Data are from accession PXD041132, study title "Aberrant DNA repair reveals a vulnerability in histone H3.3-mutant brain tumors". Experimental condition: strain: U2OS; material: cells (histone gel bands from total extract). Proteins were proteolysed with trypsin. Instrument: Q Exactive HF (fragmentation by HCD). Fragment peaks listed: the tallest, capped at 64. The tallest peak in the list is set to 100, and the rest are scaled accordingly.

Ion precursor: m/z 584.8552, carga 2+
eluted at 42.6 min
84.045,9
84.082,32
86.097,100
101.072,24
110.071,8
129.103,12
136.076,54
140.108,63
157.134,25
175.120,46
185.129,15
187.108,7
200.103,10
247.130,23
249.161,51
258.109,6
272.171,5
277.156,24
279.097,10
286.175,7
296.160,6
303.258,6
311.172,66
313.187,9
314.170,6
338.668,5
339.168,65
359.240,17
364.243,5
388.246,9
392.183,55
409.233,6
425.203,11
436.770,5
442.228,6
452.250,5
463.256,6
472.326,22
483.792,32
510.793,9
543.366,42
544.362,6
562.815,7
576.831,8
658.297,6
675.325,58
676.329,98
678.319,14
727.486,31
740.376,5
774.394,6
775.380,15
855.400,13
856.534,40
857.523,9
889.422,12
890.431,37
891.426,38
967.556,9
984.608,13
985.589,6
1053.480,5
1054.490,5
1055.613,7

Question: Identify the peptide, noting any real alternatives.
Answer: LAQEK[Propionyl]ALK[Propionyl]R - very likely, 90%

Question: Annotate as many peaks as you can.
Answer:
E-H2O immonium: 84.045
L/I immonium: 86.097
Q immonium: 101.072
a2: 157.134
y1: 175.120
b2: 185.129
b3-NH3: 296.160
b3: 313.187
y2: 359.240
y5++: 364.243
b4-NH3: 425.203
b4: 442.228
y3: 472.326
y7-H2O++: 483.792
y4: 543.366
y5: 727.486
y6: 856.534
y7-NH3: 967.556
y8: 1055.613